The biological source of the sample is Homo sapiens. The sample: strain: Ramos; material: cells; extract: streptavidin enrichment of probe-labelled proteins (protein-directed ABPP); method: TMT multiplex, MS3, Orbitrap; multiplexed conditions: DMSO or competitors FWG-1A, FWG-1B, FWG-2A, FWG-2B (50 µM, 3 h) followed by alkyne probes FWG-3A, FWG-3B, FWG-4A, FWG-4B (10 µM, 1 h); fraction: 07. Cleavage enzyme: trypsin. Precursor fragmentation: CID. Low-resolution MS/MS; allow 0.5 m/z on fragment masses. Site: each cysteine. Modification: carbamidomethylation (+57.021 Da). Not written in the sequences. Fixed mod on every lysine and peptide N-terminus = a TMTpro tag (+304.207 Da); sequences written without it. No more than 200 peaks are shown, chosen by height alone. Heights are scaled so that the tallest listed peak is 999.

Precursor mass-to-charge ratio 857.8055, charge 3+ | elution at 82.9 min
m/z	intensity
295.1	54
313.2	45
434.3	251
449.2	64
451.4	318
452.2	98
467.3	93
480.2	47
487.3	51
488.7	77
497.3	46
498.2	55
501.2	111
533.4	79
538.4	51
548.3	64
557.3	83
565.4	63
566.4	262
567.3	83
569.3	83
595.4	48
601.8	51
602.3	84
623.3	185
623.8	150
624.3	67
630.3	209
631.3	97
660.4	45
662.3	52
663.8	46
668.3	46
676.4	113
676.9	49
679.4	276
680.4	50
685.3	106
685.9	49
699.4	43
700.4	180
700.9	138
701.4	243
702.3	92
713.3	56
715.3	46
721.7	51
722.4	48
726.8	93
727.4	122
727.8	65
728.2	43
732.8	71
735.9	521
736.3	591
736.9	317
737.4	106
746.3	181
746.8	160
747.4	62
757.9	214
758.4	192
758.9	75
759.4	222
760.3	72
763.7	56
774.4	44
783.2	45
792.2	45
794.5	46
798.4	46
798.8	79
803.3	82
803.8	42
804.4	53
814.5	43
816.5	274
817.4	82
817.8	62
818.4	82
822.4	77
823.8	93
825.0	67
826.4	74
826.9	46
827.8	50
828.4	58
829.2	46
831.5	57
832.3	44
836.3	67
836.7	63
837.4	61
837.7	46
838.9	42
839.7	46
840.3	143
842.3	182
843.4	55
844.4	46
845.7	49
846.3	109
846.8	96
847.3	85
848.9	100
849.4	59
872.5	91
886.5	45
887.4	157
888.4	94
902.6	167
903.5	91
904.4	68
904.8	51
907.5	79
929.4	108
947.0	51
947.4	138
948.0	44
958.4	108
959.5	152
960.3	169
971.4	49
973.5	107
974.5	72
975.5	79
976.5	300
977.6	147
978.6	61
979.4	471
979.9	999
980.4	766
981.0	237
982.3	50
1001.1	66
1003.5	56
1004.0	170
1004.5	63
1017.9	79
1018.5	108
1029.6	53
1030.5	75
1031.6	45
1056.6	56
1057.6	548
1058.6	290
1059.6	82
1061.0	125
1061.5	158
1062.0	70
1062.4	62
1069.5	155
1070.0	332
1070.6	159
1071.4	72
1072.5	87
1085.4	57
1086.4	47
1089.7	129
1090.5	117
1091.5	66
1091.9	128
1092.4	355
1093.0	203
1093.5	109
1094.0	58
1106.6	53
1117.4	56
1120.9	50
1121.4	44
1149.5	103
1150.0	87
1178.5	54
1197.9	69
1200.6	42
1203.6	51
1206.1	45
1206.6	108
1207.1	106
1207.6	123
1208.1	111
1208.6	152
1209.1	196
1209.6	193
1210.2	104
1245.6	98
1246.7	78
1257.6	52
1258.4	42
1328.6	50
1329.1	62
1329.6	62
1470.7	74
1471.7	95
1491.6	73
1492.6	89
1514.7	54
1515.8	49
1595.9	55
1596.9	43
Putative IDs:
#1 EPVELGQPNTLICHIDK: 0.99
Modifications: only the fixed ones; Backbone bonds with an ion: 13 of 16; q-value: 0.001; Source protein: HLA class II histocompatibility antigen, DP alpha 1 chain (HLA-DPA1, P20036); Neutral mass: 2570.395 Da; Residues the ladder does not order: P2-V3, P8-T10
Annotation: 451.4 (y1), 566.4 (y2), 679.4 (y3), 816.5 (y4), 976.5 (y5), 1089.7 (y6), 1514.7 (y10), 757.9 (y10++), 1070.0 (y16++), 434.3 (b1), 630.3 (b3), 759.4 (b4), 872.5 (b5), 929.4 (b6), 1057.6 (b7), 685.3 (b10++), 1595.9 (b12), 1061.0 (b16++), 959.5 (y5-NH3), 676.4 (b10-H2O++), 602.3 (a3), 452.2 (y1 isotope), 567.3 (y2 isotope), 631.3 (b3 isotope), 680.4 (y3 isotope), 760.3 (b4 isotope), 817.4 (y4 isotope), 977.6 (y5 isotope), 1058.6 (b7 isotope), 1515.8 (y10 isotope), 1596.9 (b12 isotope)